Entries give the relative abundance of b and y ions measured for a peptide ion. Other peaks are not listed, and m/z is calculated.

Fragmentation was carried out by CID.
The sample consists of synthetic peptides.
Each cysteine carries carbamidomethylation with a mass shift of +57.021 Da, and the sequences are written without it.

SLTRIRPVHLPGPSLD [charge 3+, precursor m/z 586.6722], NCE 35
201.123	1	b2
247.129	8	y2
286.182	1	b5^2
302.171	1	b3
334.161	1	y3
364.232	2	b6^2
412.759	1	b7^2
418.219	1	y8^2
431.214	11	y4
458.272	1	b4
462.293	2	b8^2
488.235	4	y5
516.280	3	y10^2
530.822	32	b9^2
571.356	3	b5
587.364	2	b10^2
594.330	1	y11^2
635.891	5	b11^2
650.872	2	y12^2
664.401	61	b12^2
698.372	7	y7
712.928	5	b13^2
727.457	2	b6
756.444	100	b14^2
779.447	1	y14^2
812.986	30	b15^2
824.510	1	b7
835.431	1	y8
923.578	1	b8
934.499	1	y9
1031.552	1	y10
1060.637	1	b9

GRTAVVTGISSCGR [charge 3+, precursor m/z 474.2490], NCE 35
158.092	1	b3^2
175.119	3	y1
214.130	1	b2
232.140	6	y2
240.105	2	y4^2
243.145	2	b5^2
283.621	10	y5^2
340.163	12	y6^2
343.203	12	b7^2
368.674	15	y7^2
371.714	20	b8^2
386.215	4	b4
392.171	23	y3
419.198	19	y8^2
428.256	100	b9^2
479.203	16	y4
485.283	6	b5
515.288	36	b11^2
518.266	2	y10^2
566.235	69	y5
584.352	10	b6
595.303	14	b12^2
604.309	5	y12^2
623.814	4	b13^2
679.319	8	y6
682.359	1	y13^2
685.399	10	b7
736.341	10	y7
742.421	19	b8
837.388	2	y8
855.505	3	b9
942.537	1	b10

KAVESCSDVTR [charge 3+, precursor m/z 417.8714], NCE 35
175.119	2	y1
188.121	1	y3^2
200.139	1	b2
245.635	2	y4^2
258.145	1	b5^2
276.167	8	y2
289.151	5	y5^2
299.208	1	b3
338.160	5	b6^2
369.166	2	y6^2
375.235	11	y3
381.676	100	b7^2
412.682	8	y7^2
428.250	2	b4
439.190	11	b8^2
477.203	1	y8^2
488.724	8	b9^2
490.262	11	y4
515.282	2	b5
526.737	1	y9^2
562.256	1	y10^2
577.294	14	y5
675.313	3	b6
737.325	1	y6
762.345	1	b7
824.357	1	y7
877.372	1	b8

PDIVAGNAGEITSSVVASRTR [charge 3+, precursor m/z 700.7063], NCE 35
213.087	7	b2
260.154	1	y4^2
276.167	1	y2
326.171	15	b3
345.206	1	y6^2
425.239	6	b4
432.268	1	y3
438.257	1	y8^2
481.773	1	y9^2
496.277	8	b5
519.300	1	y4
532.296	1	y10^2
553.298	2	b6
588.838	2	y11^2
590.337	1	y5
653.360	1	y12^2
667.341	1	b7
681.870	20	y13^2
689.405	4	y6
717.389	10	y14^2
738.378	2	b8
774.410	9	y15^2
788.474	1	y7
795.400	1	b9
802.921	75	y16^2
838.440	100	y17^2
875.506	1	y8
887.974	58	y18^2
924.442	1	b10
944.516	27	y19^2
962.538	1	y9
963.500	1	b20^2
1002.029	10	y20^2
1037.526	1	b11
1063.585	1	y10
1138.574	1	b12
1774.941	1	y18
1824.945	1	b19

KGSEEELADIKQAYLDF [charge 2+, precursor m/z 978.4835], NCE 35
281.113	1	y2
394.197	1	y3
402.198	1	b4
422.706	1	b8^2
480.219	1	b9^2
499.271	1	y8^2
531.241	4	b5
557.261	3	y4
592.303	1	y10^2
600.809	1	b11^2
628.298	2	y5
648.845	1	y11^2
660.284	8	b6
664.838	5	b12^2
700.357	7	b13^2
713.367	1	y12^2
756.356	7	y6
773.368	22	b7
781.888	13	b14^2
838.430	26	b15^2
842.409	1	y14^2
844.405	28	b8
884.451	24	y7
895.944	100	b16^2
914.436	1	y16^2
959.432	61	b9
997.535	34	y8
1072.516	64	b10
1112.562	12	y9
1183.599	11	y10
1200.611	19	b11
1296.683	6	y11
1328.669	8	b12
1399.706	16	b13
1425.726	3	y12
1554.769	2	y13
1562.770	3	b14
1675.854	1	b15
1683.811	1	y14
1770.843	1	y15
1790.881	1	b16
1827.865	2	y16

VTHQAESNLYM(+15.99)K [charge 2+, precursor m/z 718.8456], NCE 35
201.123	1	b2
294.148	8	y2
338.182	7	b3
377.180	1	b7^2
386.189	1	y6^2
457.212	9	y3
466.241	12	b4
486.229	1	y8^2
537.278	13	b5
550.258	1	y9^2
570.296	4	y4
572.275	1	b10^2
618.788	100	y10^2
645.793	1	b11^2
666.321	12	b6
669.311	16	y11^2
684.339	5	y5
753.353	3	b7
771.371	15	y6
867.396	3	b8
900.413	19	y7
971.450	37	y8
980.480	11	b9
1099.509	20	y9
1143.543	8	b10
1236.568	2	y10
1290.578	5	b11
1337.615	1	y11

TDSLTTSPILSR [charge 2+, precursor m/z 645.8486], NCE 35
217.082	4	b2
262.151	3	y2
304.114	7	b3
375.235	9	y3
387.229	2	y7^2
417.198	14	b4
488.319	2	y4
494.295	1	y9^2
518.246	10	b5
537.811	3	y10^2
585.372	26	y5
595.325	2	y11^2
619.293	8	b6
672.404	26	y6
706.325	4	b7
773.452	41	y7
803.378	1	b8
874.499	100	y8
916.462	4	b9
987.583	3	y9
1029.546	1	b10
1074.615	6	y10
1116.578	1	b11
1189.642	1	y11

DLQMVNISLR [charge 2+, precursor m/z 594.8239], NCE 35
175.119	3	y1
229.118	13	b2
288.203	35	y2
301.685	1	y5^2
351.219	1	y6^2
357.177	39	b3
375.235	74	y3
416.739	1	y7^2
480.768	100	y8^2
488.217	54	b4
488.319	54	y4
537.310	3	y9^2
587.286	54	b5
602.362	77	y5
701.329	81	b6
701.430	81	y6
814.413	43	b7
832.471	89	y7
901.445	38	b8
960.530	20	y8
1014.529	5	b9

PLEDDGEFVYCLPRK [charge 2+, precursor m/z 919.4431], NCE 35
303.214	1	y2
340.187	7	b3
400.267	23	y3
455.214	28	b4
468.260	1	y7^2
513.351	16	y4
541.794	1	y8^2
570.241	41	b5
606.316	1	y9^2
627.262	3	b6
634.826	9	y10^2
673.381	44	y5
692.340	11	y11^2
749.853	11	y12^2
756.305	17	b7
814.375	32	y13^2
836.445	100	y6
846.390	17	b14^2
870.917	21	y14^2
903.373	13	b8
935.513	39	y7
1002.441	19	b9
1082.582	57	y8
1165.505	10	b10
1211.624	10	y9
1268.646	80	y10
1325.535	6	b11
1383.673	31	y11
1438.620	11	b12
1498.699	18	y12
1535.672	1	b13
1627.742	13	y13
1691.773	1	b14
1740.826	1	y14

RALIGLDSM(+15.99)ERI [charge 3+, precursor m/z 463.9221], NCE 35
132.102	1	y1
171.118	2	b3^2
227.660	1	b4^2
228.146	2	b2
256.171	5	b5^2
282.644	5	y4^2
288.203	16	y2
312.713	42	b6^2
326.160	43	y5^2
341.230	14	b3
370.227	18	b7^2
383.674	65	y6^2
413.743	17	b8^2
417.246	45	y3
440.216	11	y7^2
454.314	36	b4
487.260	23	b9^2
511.335	100	b5
525.268	3	y9^2
551.782	10	b10^2
564.281	22	y4
581.810	1	y10^2
617.329	2	y11^2
624.419	65	b6
629.832	82	b11^2
651.313	33	y5
739.446	26	b7
766.340	40	y6
826.478	3	b8
879.424	1	y7
936.445	1	y8
973.514	1	b9

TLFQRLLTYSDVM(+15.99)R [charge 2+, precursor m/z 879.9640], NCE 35
322.154	1	y2
362.207	1	b3
421.223	34	y3
444.200	1	y7^2
487.295	1	b8^2
490.266	1	b4
536.250	3	y4
557.284	1	y9^2
612.343	1	b10^2
623.282	5	y5
635.335	3	y10^2
646.367	6	b5
669.856	1	b11^2
699.364	3	y11^2
719.390	1	b12^2
759.451	4	b6
772.898	5	y12^2
786.345	6	y6
887.393	3	y7
973.583	5	b8
1000.477	5	y8
1113.561	7	y9
1136.646	7	b9
1223.678	3	b10
1338.705	100	b11
1397.721	1	y11
1437.774	6	b12
1584.809	7	b13